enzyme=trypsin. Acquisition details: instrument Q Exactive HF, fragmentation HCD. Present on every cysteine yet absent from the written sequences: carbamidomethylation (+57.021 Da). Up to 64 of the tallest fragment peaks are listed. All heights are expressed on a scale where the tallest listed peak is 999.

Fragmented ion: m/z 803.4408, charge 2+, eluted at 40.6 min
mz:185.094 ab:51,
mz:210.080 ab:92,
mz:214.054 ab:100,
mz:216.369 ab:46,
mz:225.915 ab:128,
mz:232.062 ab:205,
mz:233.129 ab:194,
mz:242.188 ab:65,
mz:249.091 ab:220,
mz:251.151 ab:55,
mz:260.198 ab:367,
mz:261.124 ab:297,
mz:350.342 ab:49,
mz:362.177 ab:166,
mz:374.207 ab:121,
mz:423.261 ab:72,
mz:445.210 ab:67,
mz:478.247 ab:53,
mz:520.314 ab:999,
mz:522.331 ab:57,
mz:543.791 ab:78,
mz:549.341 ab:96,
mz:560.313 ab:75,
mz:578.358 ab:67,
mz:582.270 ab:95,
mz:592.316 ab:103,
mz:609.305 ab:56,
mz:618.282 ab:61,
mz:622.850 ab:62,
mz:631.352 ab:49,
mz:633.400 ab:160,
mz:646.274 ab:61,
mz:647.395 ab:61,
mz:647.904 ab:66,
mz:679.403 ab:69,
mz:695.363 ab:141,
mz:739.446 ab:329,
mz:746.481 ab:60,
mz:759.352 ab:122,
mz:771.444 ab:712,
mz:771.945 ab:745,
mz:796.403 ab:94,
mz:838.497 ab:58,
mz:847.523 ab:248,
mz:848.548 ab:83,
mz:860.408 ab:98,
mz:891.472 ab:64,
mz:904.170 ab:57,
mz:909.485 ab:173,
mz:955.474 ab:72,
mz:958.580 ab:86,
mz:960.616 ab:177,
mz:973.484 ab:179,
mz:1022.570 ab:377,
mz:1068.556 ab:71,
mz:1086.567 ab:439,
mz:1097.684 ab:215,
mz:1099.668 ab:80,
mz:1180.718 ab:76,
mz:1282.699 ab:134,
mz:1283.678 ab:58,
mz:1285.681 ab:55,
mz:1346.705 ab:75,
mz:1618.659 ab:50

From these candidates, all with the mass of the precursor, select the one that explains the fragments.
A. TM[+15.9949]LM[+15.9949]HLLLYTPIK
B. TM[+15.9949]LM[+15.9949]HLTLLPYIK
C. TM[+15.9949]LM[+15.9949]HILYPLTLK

Select B (TM[+15.9949]LM[+15.9949]HLTLLPYIK).

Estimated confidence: 99%
Peak labels: 520.314 y4, 771.945 precursor-CH4SO(2+) isotope, 771.444 precursor-CH4SO(2+), 1086.567 b9, 1022.570 b9-CH4SO, 260.198 y2, 261.124 internal-PY, 847.523 y7, 249.091 b2, 1097.684 y9, 233.129 internal-PY-CO, 973.484 b8, 960.616 y8, 909.485 b8-CH4SO, 362.177 b3, 633.400 y5, 759.352 b6, 374.207 internal-LPY, 592.316 b10(2+), 860.408 b7, 549.341 y9(2+), 582.270 b5-CH4SO, 796.403 b7-CH4SO, 543.791 b9(2+), 1180.718 y10-CH4SO, 1346.705 b11, 423.261 y3, 955.474 b8-H2O, 1068.556 b9-H2O, 679.403 y11(2+), 445.210 b4-CH4SO, 242.188 y2-H2O, 622.850 y10(2+), 646.274 b5, 746.481 y6, 251.151 internal-HL, 478.247 b8-H2O(2+), 185.094 b2-CH4SO